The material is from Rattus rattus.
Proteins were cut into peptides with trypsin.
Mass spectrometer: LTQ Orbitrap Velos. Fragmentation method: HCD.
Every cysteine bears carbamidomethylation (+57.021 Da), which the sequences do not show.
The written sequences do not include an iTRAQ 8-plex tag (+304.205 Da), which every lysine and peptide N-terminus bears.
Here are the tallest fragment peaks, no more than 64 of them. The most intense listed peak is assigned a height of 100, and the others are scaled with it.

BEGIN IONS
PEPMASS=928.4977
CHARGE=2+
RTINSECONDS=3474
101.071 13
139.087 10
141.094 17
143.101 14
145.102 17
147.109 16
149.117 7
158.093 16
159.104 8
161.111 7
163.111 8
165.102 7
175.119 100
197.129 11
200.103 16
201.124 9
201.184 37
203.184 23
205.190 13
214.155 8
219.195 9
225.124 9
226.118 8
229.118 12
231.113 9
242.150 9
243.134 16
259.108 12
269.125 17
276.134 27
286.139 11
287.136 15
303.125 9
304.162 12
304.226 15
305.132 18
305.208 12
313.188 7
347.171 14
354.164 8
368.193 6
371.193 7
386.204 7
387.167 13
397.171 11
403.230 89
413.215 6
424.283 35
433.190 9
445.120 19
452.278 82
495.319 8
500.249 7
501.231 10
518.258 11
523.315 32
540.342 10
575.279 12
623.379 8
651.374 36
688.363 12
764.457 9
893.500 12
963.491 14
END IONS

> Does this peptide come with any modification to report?
No, nothing to report.

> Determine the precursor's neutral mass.
The m/z less the proton mass (1.00728), all multiplied by 2, is 1854.981 Da.

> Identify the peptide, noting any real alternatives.
FAQLEFQLGDVER
Probability correct: 99%

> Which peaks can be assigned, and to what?
175.119 y1, 403.230 y3, 452.278 b1, 651.374 b3, 424.283 a1, 523.315 b2, 276.134 internal-FQ, 200.103 internal-AQ, 158.093 y1-NH3, 243.134 internal-LE, 287.136 y2-NH3, 963.491 y8, 101.071 imm Q, 305.208 whole tag, 575.279 y5, 304.162 y2, 688.363 y6, 893.500 b5, 229.118 internal-VE, 286.139 internal-LGD, 518.258 y4, 501.231 y4-NH3, 764.457 b4, 201.124 internal-VE-CO, 242.150 internal-QL, 225.124 internal-LE-H2O, 495.319 a2, 623.379 a3, 214.155 internal-QL-CO, 371.193 internal-QLE, 313.188 internal-AQL, 386.204 y3-NH3, 500.249 y4-H2O

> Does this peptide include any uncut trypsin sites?
Missed sites: 0.